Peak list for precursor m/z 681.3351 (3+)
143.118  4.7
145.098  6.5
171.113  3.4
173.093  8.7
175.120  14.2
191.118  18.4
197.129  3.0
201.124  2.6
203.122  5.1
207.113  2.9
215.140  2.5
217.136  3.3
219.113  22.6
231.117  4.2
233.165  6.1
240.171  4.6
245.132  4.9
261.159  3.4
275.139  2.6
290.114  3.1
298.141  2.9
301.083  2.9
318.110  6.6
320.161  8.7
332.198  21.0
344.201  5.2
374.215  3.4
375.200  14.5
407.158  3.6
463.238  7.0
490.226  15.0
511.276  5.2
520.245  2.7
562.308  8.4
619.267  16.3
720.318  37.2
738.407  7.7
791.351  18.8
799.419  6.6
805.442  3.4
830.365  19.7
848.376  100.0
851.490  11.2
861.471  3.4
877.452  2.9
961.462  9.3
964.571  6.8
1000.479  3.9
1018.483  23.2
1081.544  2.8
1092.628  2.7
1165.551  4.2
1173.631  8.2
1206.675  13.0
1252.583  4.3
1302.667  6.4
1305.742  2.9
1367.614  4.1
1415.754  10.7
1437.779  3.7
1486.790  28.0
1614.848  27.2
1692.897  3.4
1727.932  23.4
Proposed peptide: AFIMVLDSFGIGATEDAER
ID confidence: secure
Modified residues: none
Molecular formula: C90H140N22O30S
Error: +0.4 ppm
Backbone bonds with an ion: 16 of 18
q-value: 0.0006
Measured neutral mass: 2040.983 Da
Order not fixed by the main ion series: A1-F2, A17-E18
Assignments:
| m/z | ion |
|---|---|
| 175.120 | y(1) |
| 375.200 | y(3) |
| 490.226 | y(4) |
| 619.267 | y(5) |
| 720.318 | y(6) |
| 791.351 | y(7) |
| 848.376 | y(8) |
| 961.462 | y(9) |
| 1018.483 | y(10) |
| 1165.551 | y(11) |
| 1252.583 | y(12) |
| 1367.614 | y(13) |
| 219.113 | b(2) |
| 332.198 | b(3) |
| 463.238 | b(4) |
| 562.308 | b(5) |
| 877.452 | b(8) |
| 1081.544 | b(10) |
| 830.365 | y(8)-18 |
| 1000.479 | y(10)-18 |
| 191.118 | a(2) |
| 143.118 | GI-28 internal |
| 145.098 | AT-28 internal |
| 171.113 | GI internal |
| 173.093 | AT internal |
| 203.122 | MV-28 internal |
| 217.136 | IM-28 internal |
| 231.117 | MV internal |
| 233.165 | FI-28 internal |
| 245.132 | IM internal |
| 261.159 | FI internal |
| 344.201 | IMV internal |
| 407.158 | DSFG internal |

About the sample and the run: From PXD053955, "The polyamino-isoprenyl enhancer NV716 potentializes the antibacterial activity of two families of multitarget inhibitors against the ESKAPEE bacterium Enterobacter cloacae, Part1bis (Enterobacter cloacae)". The origin of the sample is Enterobacter cloacae. The study tests whether the membrane-permeabilizing enhancer NV716 lets oxadiazolone (OX) and cyclipostin/cyclophostin (CyC) inhibitors act on Enterobacter cloacae. It identifies their protein targets by click-chemistry activity-based protein profiling. Cultures were treated with alkyne probes iBPyneOX or CyC32yne plus NV716, or DMSO plus NV716 as the control. Biotin-clicked proteins were enriched on streptavidin and compared by label-free quantification. Experimental condition: strain: ATCC 23355; material: cell lysate; extract: streptavidin enrichment of click-labelled proteins. Digestion: trypsin. Recorded on Q Exactive Plus. Fragments with a clear isotope pattern were recalculated as singly charged ions.